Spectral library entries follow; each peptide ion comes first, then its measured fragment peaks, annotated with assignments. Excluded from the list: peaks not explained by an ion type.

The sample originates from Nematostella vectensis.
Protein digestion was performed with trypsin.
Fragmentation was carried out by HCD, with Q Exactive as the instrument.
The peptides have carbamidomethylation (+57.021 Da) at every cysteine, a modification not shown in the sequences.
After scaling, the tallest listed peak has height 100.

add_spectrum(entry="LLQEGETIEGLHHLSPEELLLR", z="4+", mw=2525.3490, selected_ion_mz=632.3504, peaks=[(175.120, 20, "y1"), (187.072, 17, "int(EG)"), (199.109, 9, "int(PE-CO)"), (199.181, 100, "a2"), (227.103, 10, "int(PE)"), (227.176, 35, "b2"), (230.115, 10, "int(QE-CO)"), (242.151, 12, "int(LQ)"), (258.110, 14, "int(QE)"), (288.204, 10, "y2"), (401.290, 18, "y3"), (435.260, 40, "y7^2"), (514.372, 20, "y4"), (643.417, 27, "y5"), (672.379, 11, "y11^2"), (757.430, 18, "y13^2"), (757.932, 18, "y13^2 13C"), (772.460, 13, "y6"), (812.950, 12, "y14-H2O^2"), (821.953, 27, "y14^2"), (869.511, 33, "y7"), (878.494, 13, "y15^2"), (929.018, 12, "y16^2"), (956.543, 28, "y8"), (1022.050, 13, "y18^2"), (1069.632, 16, "y9"), (1086.570, 9, "y19^2"), (1206.690, 12, "y10")])
Confidence: 99%